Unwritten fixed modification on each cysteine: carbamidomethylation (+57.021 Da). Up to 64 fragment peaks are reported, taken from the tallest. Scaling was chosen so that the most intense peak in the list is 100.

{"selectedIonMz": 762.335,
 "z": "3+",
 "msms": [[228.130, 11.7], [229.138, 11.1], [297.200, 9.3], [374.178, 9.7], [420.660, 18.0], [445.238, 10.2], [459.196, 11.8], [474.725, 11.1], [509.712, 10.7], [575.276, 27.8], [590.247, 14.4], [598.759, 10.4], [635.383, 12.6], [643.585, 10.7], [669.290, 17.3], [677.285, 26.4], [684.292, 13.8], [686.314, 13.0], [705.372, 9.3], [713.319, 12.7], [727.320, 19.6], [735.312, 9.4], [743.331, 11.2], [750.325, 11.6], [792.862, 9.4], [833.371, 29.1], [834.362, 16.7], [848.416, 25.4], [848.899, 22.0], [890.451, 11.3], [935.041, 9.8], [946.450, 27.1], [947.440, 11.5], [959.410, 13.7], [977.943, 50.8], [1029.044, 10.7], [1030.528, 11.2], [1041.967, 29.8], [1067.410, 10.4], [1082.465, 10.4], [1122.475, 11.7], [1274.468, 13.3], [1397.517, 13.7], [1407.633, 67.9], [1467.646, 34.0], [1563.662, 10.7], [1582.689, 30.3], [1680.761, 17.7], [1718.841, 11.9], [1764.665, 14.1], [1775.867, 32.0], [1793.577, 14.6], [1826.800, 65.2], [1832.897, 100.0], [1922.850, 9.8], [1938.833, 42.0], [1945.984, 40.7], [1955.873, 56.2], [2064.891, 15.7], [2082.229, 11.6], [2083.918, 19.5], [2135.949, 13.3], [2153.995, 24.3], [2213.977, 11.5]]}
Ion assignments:
| m/z | ion |
|---|---|
| 575.276 | y5 |
| 833.371 | y7 |
| 946.450 | y8 |
| 1467.646 | y12 |
| 1582.689 | y13 |
| 1826.800 | y15 |
| 977.943 | y16++ |
| 1041.967 | y17++ |
| 2153.995 | y18 |
| 459.196 | b4 |
| 590.247 | b5 |
| 1082.465 | b9 |
| 669.290 | y11-NH3++ |
| 2064.891 | y17-H2O |
| 2135.949 | y18-H2O |
| 686.314 | b6-NH3 |
| 1563.662 | b13-H2O |
Likeliest peptide: MAQQMLDLEEQLEEEEAAR with a sodium ion in place of a proton (+21.982 Da); the site is not settled (prob. 90%)
Source protein: Myosin-11 (Myh11, O08638) | Taxon: Mus musculus

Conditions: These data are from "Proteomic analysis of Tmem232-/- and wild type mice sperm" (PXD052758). The sample under study is from Mus musculus. Sample conditions: material: sperm from caudal epididymis; time: 8 weeks old; multiplexed genotypes: Tmem232 knockout and wild type. Protein digestion was performed with trypsin. MS/MS acquired on timsTOF Pro. Multiply charged fragments may be listed at their singly charged m/z, since the data were charge-deconvoluted.